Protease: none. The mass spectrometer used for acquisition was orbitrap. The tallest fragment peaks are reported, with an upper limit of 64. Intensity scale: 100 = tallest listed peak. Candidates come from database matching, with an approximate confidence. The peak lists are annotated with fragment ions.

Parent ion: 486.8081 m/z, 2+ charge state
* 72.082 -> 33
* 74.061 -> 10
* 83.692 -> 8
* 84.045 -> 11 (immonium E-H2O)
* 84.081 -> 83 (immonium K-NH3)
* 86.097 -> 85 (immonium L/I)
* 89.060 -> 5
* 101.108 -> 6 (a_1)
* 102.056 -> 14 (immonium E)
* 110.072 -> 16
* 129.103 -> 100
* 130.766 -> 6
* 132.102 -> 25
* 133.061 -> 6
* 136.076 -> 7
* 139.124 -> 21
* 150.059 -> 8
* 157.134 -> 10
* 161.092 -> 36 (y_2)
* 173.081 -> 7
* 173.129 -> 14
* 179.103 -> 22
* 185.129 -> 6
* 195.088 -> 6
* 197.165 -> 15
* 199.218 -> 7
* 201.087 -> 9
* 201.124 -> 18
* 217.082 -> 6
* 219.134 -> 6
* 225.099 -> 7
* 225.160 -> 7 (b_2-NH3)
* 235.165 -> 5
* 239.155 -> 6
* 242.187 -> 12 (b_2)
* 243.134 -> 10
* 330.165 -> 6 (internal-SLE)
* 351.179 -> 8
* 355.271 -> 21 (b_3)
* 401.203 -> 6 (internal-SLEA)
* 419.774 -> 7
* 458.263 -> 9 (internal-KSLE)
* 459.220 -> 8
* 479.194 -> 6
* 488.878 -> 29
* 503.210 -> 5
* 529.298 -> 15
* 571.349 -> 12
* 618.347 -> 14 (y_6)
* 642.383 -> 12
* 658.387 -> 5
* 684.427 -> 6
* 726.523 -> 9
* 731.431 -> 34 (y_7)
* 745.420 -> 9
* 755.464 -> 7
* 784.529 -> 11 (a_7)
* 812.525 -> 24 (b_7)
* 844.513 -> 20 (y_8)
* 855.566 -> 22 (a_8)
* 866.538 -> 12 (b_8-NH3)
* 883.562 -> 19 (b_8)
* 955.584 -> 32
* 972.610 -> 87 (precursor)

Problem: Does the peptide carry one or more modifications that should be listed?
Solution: No, there is none to report.

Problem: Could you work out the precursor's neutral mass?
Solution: Taking the proton mass 1.00728 off the m/z and then multiplying by 2 gives 971.602 Da.

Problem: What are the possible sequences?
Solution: KLIKSLEAA
Posterior probability: 85%
Close rivals: KIITTPTKA (confidence 10%)
More than one peptide fits the precursor and some of the fragments.

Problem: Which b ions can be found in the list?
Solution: b2, b3, b7 and b8.

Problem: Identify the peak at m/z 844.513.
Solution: The peak at m/z 844.513 is y_8: the last 8 residues (LIKSLEAA), charge 1+.

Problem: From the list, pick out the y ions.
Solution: y2, y6, y7 and y8.

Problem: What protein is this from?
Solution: Eukaryotic peptide chain release factor subunit 1 (ETF1, P62495), residues 19 to 27.